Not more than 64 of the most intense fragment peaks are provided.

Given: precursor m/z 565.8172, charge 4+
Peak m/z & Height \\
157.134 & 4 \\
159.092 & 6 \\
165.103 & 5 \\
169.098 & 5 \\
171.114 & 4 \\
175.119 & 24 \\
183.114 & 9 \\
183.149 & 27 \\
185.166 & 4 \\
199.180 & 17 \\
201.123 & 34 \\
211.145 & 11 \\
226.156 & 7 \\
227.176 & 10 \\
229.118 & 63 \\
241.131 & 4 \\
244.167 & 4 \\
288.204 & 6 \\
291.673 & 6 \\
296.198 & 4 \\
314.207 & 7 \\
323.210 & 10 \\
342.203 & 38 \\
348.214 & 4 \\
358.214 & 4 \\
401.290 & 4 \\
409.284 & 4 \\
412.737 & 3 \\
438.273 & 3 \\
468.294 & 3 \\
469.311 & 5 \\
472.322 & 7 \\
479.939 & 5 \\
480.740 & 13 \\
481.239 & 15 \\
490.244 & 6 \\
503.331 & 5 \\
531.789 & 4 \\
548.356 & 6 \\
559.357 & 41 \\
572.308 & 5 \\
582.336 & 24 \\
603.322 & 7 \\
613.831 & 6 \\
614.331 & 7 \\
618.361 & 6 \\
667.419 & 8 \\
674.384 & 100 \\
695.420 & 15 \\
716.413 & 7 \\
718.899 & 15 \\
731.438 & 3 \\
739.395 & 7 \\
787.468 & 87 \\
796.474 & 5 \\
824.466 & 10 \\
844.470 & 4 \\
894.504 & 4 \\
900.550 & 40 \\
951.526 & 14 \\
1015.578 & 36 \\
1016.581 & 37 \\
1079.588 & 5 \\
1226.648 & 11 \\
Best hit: TRPINLEPIFQGYIDSLKR
Match confidence: 0.99
Cleavages seen: 12 of 18 | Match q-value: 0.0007 | Source protein: Keratin, type II cytoskeletal 2 epidermal (KRT2, P35908) | Species: Homo sapiens | Peptide ends: one end was not made by the enzyme | Order not fixed by the main ion series: T1-I4, P8-I9, S16-K18
What each peak is: 175.119 [y1], 241.131 [b2-NH3], 291.673 [b5²⁺], 348.214 [b6²⁺], 358.214 [internal PIF], 412.737 [b7²⁺], 438.273 [internal PINL], 468.294 [b4], 503.331 [y4], 531.789 [y9-NH3²⁺], 582.336 [b5], 613.831 [y10²⁺], 614.331 [y10²⁺ M+1], 618.361 [y5], 695.420 [b6], 718.899 [y12²⁺], 731.438 [y6], 796.474 [a7], 824.466 [b7], 894.504 [y7], 951.526 [y8], 1016.581 [b9-H2O], 1079.588 [y9], 1226.648 [y10]

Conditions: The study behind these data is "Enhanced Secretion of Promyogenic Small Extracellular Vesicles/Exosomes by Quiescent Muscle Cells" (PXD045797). Sample: Mus musculus. Recorded for this sample: strain: C2C12A2 myoblast subclone; material: small extracellular vesicles (exosomes) from culture supernatant; extract: ultracentrifugation exosome pellet, SDS-PAGE in-gel trypsin digest. The peptides come from proteins digested with trypsin. Fragmentation was carried out by HCD, with Orbitrap Exploris 240 as the instrument.